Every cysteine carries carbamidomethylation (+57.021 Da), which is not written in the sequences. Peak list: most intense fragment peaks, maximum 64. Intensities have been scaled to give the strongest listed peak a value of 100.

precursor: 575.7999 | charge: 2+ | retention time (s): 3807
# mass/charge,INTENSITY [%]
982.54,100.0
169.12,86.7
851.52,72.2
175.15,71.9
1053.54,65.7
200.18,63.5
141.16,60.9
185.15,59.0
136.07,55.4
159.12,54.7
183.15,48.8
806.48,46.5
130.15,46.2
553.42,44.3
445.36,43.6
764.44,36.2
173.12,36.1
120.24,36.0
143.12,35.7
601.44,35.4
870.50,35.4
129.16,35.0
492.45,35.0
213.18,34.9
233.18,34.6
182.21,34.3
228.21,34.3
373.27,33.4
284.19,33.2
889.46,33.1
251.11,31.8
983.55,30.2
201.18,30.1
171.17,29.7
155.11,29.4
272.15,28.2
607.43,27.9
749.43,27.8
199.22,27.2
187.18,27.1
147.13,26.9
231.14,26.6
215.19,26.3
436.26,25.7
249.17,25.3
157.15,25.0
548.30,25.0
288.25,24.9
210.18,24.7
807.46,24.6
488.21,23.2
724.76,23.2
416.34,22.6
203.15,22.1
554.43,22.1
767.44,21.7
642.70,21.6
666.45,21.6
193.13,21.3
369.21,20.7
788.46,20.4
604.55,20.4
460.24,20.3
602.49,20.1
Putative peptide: PAMSYLDVVR, probability 0.99
Modifications: none | Calculated monoisotopic mass: 1149.5852 Da | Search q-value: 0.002 | Observed mass: 1149.585 Da
Assigned peaks: 136.07: immonium Y; 141.16: a2; 157.15: y1-H2O; 169.12: b2; 175.15: y1; 272.15: a3; 369.21: b4-H2O; 373.27: y3; 488.21: y4; 601.44: y5; 764.44: y6; 851.52: y7; 982.54: y8; 983.55: y8 13C; 1053.54: y9

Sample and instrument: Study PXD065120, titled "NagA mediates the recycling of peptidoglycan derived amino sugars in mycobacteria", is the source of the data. Origin (species): Mycolicibacterium smegmatis. Recorded for this sample: material: whole cells; medium: Middlebrook 7H9; time: mid-exponential phase (OD600 0.8); genotype: wild type. Digestion: trypsin. Instrument for these spectra: Orbitrap Fusion. Fragments were measured at unit resolution, so match them within 0.5 m/z.